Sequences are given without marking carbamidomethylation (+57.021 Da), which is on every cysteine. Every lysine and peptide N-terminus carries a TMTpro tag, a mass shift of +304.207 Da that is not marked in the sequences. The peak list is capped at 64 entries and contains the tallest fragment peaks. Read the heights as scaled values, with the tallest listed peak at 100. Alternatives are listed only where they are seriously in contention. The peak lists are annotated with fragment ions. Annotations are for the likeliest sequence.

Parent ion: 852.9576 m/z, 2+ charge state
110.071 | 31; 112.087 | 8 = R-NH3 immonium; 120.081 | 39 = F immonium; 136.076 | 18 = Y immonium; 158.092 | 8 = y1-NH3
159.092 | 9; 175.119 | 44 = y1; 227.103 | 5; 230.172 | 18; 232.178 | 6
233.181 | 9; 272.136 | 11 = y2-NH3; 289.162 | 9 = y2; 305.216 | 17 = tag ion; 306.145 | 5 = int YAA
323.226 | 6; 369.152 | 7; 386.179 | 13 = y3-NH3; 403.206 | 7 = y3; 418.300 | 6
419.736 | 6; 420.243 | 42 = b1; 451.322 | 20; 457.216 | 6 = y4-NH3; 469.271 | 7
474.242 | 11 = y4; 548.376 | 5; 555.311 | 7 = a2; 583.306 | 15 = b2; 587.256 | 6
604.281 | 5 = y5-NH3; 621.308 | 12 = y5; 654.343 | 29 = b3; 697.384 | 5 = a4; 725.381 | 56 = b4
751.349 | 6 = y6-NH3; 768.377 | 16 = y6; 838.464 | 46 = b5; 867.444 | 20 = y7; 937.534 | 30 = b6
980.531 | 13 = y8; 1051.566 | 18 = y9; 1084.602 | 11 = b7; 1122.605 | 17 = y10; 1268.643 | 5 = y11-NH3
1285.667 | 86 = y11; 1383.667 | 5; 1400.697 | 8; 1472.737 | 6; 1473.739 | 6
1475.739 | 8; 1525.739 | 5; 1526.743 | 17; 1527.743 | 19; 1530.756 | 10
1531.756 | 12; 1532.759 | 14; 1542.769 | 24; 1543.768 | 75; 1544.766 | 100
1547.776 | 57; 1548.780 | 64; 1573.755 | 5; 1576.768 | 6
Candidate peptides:
1. DYAAIVFFANNR, 0.99
Elemental formula: C73[13C]7H118N18[15N]2O21; Calculated mass: 1703.8956 Da; Error: +3.0 ppm; Intensity explained: 52%; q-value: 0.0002; Taxon: Homo sapiens

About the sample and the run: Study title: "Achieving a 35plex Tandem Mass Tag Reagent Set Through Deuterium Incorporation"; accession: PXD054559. Material from Homo sapiens was analysed. Sample details: material: cells. Proteins were proteolysed with trypsin. Frag. method: HCD.